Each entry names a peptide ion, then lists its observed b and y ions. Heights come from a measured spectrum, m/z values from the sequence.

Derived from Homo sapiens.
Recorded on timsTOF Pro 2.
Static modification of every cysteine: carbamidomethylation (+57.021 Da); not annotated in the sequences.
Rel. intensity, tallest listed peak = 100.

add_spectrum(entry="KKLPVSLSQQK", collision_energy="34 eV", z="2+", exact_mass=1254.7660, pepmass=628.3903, ions=[
    (370.281,19,"b3"),
    (490.262,31,"y4"),
    (566.402,11,"b5"),
    (653.434,17,"b6"),
    (690.378,22,"y6"),
    (766.519,17,"b7"),
    (853.551,20,"b8"),
    (886.499,100,"y8"),
    (981.609,19,"b9"),
    (999.583,12,"y9"),
    (1109.668,18,"b10"),
    (1127.678,21,"y10")
])

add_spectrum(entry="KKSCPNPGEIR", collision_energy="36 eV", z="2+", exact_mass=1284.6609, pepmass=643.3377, ions=[
    (288.203,92,"y2"),
    (504.260,67,"b4"),
    (571.320,67,"y5"),
    (601.313,39,"b5"),
    (715.356,47,"b6"),
    (782.416,99,"y7"),
    (812.408,64,"b7"),
    (942.446,11,"y8"),
    (998.472,58,"b9"),
    (1029.478,92,"y9"),
    (1157.573,100,"y10")
])

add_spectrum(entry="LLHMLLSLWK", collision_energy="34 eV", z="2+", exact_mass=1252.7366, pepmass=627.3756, ions=[
    (333.192,57,"y2"),
    (364.234,33,"b3"),
    (495.275,56,"b4"),
    (533.308,15,"y4"),
    (608.359,14,"b5"),
    (646.392,41,"y5"),
    (721.443,30,"b6"),
    (759.476,55,"y6"),
    (808.475,100,"b7"),
    (890.517,59,"y7"),
    (921.559,16,"b8"),
    (1027.576,74,"y8")
])

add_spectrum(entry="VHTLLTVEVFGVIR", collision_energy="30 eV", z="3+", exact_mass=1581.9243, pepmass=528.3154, ions=[
    (237.135,16,"b2"),
    (333.203,31,"b6++"),
    (338.182,16,"b3"),
    (382.737,34,"b7++"),
    (387.271,15,"y3"),
    (444.293,89,"y4"),
    (451.266,23,"b4"),
    (564.350,16,"b5"),
    (591.361,100,"y5"),
    (648.372,21,"b12++"),
    (665.398,24,"b6"),
    (690.430,42,"y6"),
    (764.466,32,"b7"),
    (819.472,9,"y7"),
    (893.509,46,"b8"),
    (918.541,12,"y8"),
    (992.578,21,"b9"),
    (1245.757,2,"y11")
])

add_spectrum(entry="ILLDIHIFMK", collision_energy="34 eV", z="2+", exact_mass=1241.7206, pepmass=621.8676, ions=[
    (425.222,100,"y3"),
    (675.365,64,"y5"),
    (705.429,38,"b6"),
    (788.449,64,"y6"),
    (903.476,79,"y7"),
    (965.582,34,"b8"),
    (1016.560,95,"y8"),
    (1096.622,64,"b9"),
    (1129.644,12,"y9")
])

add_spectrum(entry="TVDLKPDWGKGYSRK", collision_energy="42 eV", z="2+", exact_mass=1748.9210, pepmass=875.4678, ions=[
    (316.150,72,"b3"),
    (429.234,96,"b4"),
    (557.329,54,"b5"),
    (654.382,80,"b6"),
    (769.409,100,"b7"),
    (795.447,62,"y7"),
    (981.526,56,"y8"),
    (1193.606,79,"y10"),
    (1549.812,68,"y13")
])

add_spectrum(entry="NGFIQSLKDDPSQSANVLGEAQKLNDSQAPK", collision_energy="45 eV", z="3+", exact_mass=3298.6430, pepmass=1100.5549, ions=[
    (244.166,42,"y2"),
    (315.203,21,"y3"),
    (319.140,50,"b3"),
    (432.224,34,"b4"),
    (443.261,34,"y4"),
    (500.775,63,"y9++"),
    (530.293,90,"y5"),
    (560.283,37,"b5"),
    (600.323,60,"y11++"),
    (645.320,39,"y6"),
    (647.315,57,"b6"),
    (693.355,38,"y13++"),
    (749.897,35,"y14++"),
    (759.363,58,"y7"),
    (759.365,58,"b14++"),
    (760.399,21,"b7"),
    (794.884,35,"b15++"),
    (799.431,63,"y15++"),
    (851.905,100,"b16++"),
    (856.452,52,"y16++"),
    (872.447,25,"y8"),
    (888.494,38,"b8"),
    (891.971,31,"y17++"),
    (901.439,94,"b17++"),
    (935.487,34,"y18++"),
    (957.981,34,"b18++"),
    (986.492,35,"b19++"),
    (1000.542,33,"y9"),
    (1003.521,44,"b9"),
    (1043.032,5,"y20++"),
    (1051.013,34,"b20++"),
    (1086.532,37,"b21++"),
    (1091.559,74,"y21++"),
    (1118.548,69,"b10"),
    (1128.601,39,"y10"),
    (1149.072,27,"y22++"),
    (1150.561,46,"b22++"),
    (1199.638,9,"y11"),
    (1206.585,56,"y23++"),
    (1214.609,54,"b23++"),
    (1215.600,37,"b11"),
    (1270.633,24,"y24++"),
    (1271.151,28,"b24++"),
    (1327.175,73,"y25++"),
    (1328.680,21,"y12"),
    (1370.691,45,"y26++"),
    (1385.686,69,"b26++"),
    (1385.702,27,"y13"),
    (1434.720,16,"y27++"),
    (1493.231,59,"b28++"),
    (1498.786,23,"y14"),
    (1528.750,30,"b29++"),
    (1588.760,23,"b15"),
    (1597.854,31,"y15")
])

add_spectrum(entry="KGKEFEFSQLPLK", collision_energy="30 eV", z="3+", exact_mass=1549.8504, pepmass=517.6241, ions=[
    (314.219,34,"b3"),
    (357.250,100,"y3"),
    (443.261,44,"b4"),
    (470.334,48,"y4"),
    (477.240,57,"b8++"),
    (590.330,41,"b5"),
    (598.392,34,"y5"),
    (685.424,53,"y6"),
    (719.372,53,"b6"),
    (832.493,32,"y7"),
    (866.441,24,"b7"),
    (953.473,23,"b8"),
    (961.535,35,"y8"),
    (1081.531,53,"b9")
])

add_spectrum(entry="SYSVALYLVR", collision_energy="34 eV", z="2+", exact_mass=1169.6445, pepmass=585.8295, ions=[
    (251.103,35,"b2"),
    (387.271,53,"y3"),
    (550.335,29,"y4"),
    (663.419,100,"y5"),
    (734.456,37,"y6"),
    (833.524,48,"y7"),
    (920.556,68,"y8")
])

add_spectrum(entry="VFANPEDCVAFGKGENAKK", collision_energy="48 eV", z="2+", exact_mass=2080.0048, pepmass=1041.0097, ions=[
    (318.181,100,"b3"),
    (658.320,86,"b6"),
    (773.346,59,"b7"),
    (831.468,74,"y8"),
    (978.537,45,"y9"),
    (1049.574,8,"y10"),
    (1148.642,52,"y11"),
    (1308.673,49,"y12"),
    (1423.700,37,"y13")
])

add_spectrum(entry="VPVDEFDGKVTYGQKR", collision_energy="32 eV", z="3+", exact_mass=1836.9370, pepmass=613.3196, ions=[
    (197.128,25,"b2"),
    (376.706,50,"y6++"),
    (490.288,33,"y8++"),
    (518.799,50,"y9++"),
    (540.266,12,"b5"),
    (576.312,50,"y10++"),
    (649.846,37,"y11++"),
    (714.367,75,"y12++"),
    (771.881,100,"y13++"),
    (802.362,27,"b7"),
    (821.415,69,"y14++"),
    (832.420,34,"b15++"),
    (869.942,73,"y15++"),
    (1036.590,27,"y9")
])

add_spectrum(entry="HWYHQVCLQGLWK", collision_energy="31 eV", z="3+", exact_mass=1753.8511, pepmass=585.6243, ions=[
    (324.146,42,"b2"),
    (333.192,26,"y2"),
    (376.667,100,"b5++"),
    (426.201,52,"b6++"),
    (487.209,40,"b3"),
    (503.298,11,"y4"),
    (624.268,59,"b4"),
    (626.788,60,"b9++"),
    (631.356,33,"y5"),
    (634.832,22,"y10++"),
    (655.298,44,"b10++"),
    (716.364,50,"y11++"),
    (744.440,49,"y6"),
    (752.326,30,"b5"),
    (804.880,99,"b12++"),
    (809.403,25,"y12++"),
    (851.395,33,"b6"),
    (904.471,12,"y7"),
    (1003.539,49,"y8"),
    (1124.509,17,"b8"),
    (1131.598,34,"y9"),
    (1309.589,12,"b10")
])